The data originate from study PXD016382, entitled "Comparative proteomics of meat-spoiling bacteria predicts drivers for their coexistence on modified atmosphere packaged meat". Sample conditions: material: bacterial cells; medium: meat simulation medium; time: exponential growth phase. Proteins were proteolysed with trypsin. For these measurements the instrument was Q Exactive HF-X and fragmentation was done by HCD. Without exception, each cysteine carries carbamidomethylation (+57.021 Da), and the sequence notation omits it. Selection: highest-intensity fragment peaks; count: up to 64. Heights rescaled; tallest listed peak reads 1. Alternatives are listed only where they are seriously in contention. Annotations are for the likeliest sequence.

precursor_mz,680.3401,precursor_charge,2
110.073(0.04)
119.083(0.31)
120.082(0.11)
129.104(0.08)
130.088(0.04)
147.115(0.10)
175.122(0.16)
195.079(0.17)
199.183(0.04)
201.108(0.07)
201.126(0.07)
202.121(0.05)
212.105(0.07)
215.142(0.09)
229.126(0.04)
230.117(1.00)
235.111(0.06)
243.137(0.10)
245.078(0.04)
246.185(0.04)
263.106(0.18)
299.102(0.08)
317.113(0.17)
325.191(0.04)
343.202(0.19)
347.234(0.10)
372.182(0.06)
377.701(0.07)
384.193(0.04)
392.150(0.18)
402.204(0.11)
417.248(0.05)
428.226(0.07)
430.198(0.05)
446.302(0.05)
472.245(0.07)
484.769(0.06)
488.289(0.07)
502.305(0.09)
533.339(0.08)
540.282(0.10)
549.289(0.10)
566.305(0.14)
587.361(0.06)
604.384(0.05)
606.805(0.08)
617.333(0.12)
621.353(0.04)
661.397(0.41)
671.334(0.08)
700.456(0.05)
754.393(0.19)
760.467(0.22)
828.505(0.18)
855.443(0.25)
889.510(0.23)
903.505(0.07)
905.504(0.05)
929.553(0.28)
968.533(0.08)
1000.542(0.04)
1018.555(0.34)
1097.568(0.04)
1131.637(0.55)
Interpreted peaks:
y1 +R 175.12
y4 +LVD 502.31
y5 +D 617.33
y6 +H 754.39
y6++ 377.70
y7 +T 855.44
y7++ 428.23
y8 +L 968.53
y8++ 484.77
y9 +E 1097.57
y9++ 549.29
y10++ +D 606.81
b2 +FD 263.11
b3 +E 392.15
y9-H2O++ 540.28
a2 235.11
precursor-H2O++ 671.33
imm H 110.07
imm F 120.08
Best candidate: FDELTHDLVDR
P(correct): 0.99
Other possibilities: none
Mods: none | Theoretical neutral mass: 1358.6466 Da | Precursor error: +14.0 ppm | Intensity explained: 25% | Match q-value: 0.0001 | Observed mass: 1358.666 Da